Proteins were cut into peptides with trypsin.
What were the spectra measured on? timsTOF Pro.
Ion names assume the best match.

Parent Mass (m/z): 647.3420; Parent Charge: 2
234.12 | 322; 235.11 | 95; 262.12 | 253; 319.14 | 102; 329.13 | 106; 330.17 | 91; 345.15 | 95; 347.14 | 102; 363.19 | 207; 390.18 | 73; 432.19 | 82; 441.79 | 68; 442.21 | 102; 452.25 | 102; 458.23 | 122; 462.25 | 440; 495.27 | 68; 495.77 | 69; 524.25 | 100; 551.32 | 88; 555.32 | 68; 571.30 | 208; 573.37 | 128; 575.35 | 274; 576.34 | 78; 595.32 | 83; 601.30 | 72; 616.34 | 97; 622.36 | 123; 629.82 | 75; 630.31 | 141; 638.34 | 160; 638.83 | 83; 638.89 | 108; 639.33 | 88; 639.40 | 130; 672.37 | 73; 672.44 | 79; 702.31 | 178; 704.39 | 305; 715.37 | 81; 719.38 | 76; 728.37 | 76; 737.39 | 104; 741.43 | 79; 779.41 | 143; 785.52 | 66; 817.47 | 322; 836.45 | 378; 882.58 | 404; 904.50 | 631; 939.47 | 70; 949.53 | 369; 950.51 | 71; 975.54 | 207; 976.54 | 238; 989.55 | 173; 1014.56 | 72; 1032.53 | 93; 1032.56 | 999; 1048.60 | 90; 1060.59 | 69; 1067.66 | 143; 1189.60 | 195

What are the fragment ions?
  363.19 y3 +TDK
  462.25 y4 +V
  575.35 y5 +I
  704.39 y6 +E
  817.47 y7 +L
  904.50 y8 +S
  975.54 y9 +A
  1032.56 y10 +G
  262.12 b2 +NF
  319.14 b3 +G
  390.18 b4 +A
  1032.53 b10
  1014.56 y10-H2O
  702.31 b7-NH3
  234.12 a2
  638.34 parent-H2O²⁺
  638.83 parent-NH3²⁺
  330.17 int(SLE)
  639.33 parent-NH3²⁺+i
  976.54 y9+i

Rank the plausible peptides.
{"NFGASLEIVTDK": 0.99}

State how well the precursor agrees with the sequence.
That is an error of +6.3 ppm, since the calculated m/z is 647.3379.

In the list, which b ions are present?
b2, b3, b4 and b10.

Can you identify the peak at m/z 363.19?
m/z 363.19: y3, the last 3 residues (TDK), charge 1+.

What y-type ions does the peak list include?
y3, y4, y5, y6, y7, y8, y9 and y10.